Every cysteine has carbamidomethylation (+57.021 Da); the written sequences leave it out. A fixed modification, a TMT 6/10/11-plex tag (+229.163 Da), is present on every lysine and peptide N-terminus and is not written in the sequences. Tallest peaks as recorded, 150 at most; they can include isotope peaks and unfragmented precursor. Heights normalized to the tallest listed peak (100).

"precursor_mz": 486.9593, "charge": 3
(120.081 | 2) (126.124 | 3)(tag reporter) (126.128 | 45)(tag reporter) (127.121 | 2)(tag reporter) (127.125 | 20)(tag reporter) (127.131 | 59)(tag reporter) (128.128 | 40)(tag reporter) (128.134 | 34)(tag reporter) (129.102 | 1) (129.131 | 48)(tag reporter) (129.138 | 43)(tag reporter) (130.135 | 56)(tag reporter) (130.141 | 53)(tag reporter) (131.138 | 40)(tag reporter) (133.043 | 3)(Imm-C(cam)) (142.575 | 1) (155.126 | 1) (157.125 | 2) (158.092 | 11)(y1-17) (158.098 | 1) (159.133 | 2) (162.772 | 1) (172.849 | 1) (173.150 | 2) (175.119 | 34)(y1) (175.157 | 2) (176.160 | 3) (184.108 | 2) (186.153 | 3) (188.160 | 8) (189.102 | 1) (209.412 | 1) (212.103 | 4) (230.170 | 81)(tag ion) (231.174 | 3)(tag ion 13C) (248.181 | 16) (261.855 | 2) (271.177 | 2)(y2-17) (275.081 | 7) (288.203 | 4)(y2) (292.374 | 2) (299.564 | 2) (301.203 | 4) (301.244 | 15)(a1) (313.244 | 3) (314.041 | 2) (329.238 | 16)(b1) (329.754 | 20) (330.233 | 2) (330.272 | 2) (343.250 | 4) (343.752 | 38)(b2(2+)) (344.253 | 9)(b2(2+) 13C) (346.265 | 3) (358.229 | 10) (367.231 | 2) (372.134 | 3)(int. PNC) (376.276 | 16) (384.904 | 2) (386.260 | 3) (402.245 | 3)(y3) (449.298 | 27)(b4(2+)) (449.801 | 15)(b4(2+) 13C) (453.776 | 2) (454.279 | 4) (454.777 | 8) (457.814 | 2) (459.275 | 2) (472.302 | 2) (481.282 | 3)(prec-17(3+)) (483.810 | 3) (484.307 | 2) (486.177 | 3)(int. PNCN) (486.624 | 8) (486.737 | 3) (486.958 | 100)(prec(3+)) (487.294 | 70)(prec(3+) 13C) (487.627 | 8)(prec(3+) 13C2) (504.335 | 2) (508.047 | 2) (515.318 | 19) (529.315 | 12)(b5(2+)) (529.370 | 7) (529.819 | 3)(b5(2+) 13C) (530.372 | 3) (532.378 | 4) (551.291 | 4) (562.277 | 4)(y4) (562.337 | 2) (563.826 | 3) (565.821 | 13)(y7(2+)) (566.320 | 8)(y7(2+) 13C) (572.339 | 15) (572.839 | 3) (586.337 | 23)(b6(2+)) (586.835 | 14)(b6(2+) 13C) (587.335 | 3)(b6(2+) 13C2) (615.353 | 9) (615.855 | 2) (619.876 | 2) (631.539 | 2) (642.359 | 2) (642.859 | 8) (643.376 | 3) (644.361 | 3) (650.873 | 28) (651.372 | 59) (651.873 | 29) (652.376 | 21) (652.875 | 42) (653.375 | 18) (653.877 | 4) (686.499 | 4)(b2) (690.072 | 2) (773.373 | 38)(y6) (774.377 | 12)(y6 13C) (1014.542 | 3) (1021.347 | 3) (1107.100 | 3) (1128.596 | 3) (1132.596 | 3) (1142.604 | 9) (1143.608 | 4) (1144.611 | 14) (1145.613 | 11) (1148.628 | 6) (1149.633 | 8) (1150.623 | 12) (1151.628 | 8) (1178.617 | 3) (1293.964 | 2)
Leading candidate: VKPNCNLR
Probability correct: 99%
Other possibilities: none in contention
Modifications: only the fixed ones
Matched intensity: 64%
Backbone bonds with an ion: 6 of 7
From protein: Intermembrane lipid transfer protein VPS13C (VPS13C, Q709C8)
Measured neutral mass: 1457.856 Da
Order not shown by the fragments: P3-N4

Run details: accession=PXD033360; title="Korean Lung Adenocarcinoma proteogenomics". The sample under study is from Homo sapiens. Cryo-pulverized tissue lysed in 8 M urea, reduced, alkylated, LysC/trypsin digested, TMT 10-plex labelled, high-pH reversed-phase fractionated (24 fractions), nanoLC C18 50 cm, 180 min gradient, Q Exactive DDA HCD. Proteins were digested with trypsin. Fragment spectra were generated by HCD and measured on Q Exactive.